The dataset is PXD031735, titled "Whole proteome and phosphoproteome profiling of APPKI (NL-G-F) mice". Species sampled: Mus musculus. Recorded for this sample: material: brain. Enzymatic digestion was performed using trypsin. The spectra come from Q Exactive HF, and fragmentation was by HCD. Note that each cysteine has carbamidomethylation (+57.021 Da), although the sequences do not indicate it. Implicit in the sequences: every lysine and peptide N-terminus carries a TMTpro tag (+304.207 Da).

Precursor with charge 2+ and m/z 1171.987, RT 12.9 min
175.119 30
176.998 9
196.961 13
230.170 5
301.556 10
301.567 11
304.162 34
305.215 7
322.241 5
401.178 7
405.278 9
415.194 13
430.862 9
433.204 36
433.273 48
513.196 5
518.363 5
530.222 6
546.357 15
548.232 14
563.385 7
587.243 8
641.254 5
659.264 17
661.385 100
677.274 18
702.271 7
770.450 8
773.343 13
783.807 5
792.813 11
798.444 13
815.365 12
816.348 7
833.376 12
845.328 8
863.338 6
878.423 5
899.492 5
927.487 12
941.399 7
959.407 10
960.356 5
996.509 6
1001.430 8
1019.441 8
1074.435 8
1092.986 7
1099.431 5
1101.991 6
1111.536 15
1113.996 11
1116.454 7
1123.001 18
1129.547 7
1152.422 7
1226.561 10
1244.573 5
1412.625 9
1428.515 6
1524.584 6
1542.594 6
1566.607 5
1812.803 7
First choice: QLDHES[Phospho]DDADREDEER
ID confidence: almost certain, 99%
PTMs: phosphorylation on S6; Matched intensity: 69%; Bond coverage: 12 of 15; Taxon: Mus musculus; Measured neutral mass: 2341.959 Da; Order not fixed by the main ion series: S6-D8, A9-D10
Fragment annotation: 175.119 is y1, 304.162 is y2, 433.204 is y3, 548.232 is y4, 677.274 is y5, 833.376 is y6, 1019.441 is y8, 433.273 is b1, 546.357 is b2, 661.385 is b3, 798.444 is b4, 927.487 is b5, 415.194 is y3-H2O, 530.222 is y4-H2O, 659.264 is y5-H2O, 815.365 is y6-H2O, 816.348 is y6-NH3, 1001.430 is y8-H2O, 1116.454 is y9-H2O, 792.813 is y13-H3PO4 2+, 996.509 is b6-H3PO4, 1111.536 is b7-H3PO4, 1226.561 is b8-H3PO4, 1412.625 is b10-H3PO4, 1812.803 is b13-H3PO4, 405.278 is a1, 518.363 is a2, 770.450 is a4, 899.492 is a5, 1123.001 is precursor-H3PO4 2+, 401.178 is internal DRE, 305.215 is tag ion